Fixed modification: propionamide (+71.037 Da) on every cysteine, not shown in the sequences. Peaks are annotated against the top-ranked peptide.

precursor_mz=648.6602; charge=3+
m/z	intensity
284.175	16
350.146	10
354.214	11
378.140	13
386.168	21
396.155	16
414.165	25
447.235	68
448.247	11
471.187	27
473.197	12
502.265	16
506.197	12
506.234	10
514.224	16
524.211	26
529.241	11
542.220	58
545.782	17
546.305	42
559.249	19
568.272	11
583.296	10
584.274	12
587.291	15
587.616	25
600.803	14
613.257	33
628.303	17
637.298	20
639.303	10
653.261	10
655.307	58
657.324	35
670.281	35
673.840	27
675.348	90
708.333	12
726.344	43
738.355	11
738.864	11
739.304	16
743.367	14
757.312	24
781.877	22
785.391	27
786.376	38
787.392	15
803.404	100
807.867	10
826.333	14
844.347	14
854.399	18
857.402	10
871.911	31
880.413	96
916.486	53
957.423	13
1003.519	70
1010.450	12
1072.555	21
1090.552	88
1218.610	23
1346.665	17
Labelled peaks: y2 at 284.175 | int EGAQ at 386.168 | y3 at 447.235 | y8^2+ at 502.265 | int EVYH at 529.241 | y9^2+ at 545.782 | y4 at 546.305 | y16^3+ at 568.272 | y10-18^2+ at 600.803 | b8-18 at 637.298 | b8 at 655.307 | y5-18 at 657.324 | y12^2+ at 673.840 | y5 at 675.348 | b9-18 at 708.333 | b9 at 726.344 | y13^2+ at 738.355 | y14^2+ at 781.877 | y6-18 at 785.391 | y6-17 at 786.376 | y6 at 803.404 | b10 at 854.399 | y17-17^2+ at 871.911 | y17^2+ at 880.413 | y7 at 916.486 | y8 at 1003.519 | b12-18 at 1010.450 | y9-18 at 1072.555 | y9 at 1090.552 | y10 at 1218.610 | y12 at 1346.665
Likeliest peptide: AIGS(-h2o)ASEGAQSSLQEVYHK
Confidence: moderate, 80%

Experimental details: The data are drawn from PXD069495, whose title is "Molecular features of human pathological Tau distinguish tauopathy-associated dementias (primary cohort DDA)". Organism of origin: Homo sapiens. Conditions of this sample: material: cerebral cortex; clinical group: chronic traumatic encephalopathy; extract: sarkosyl-insoluble fraction. Digestion: trypsin. Source instrument: timsTOF Pro.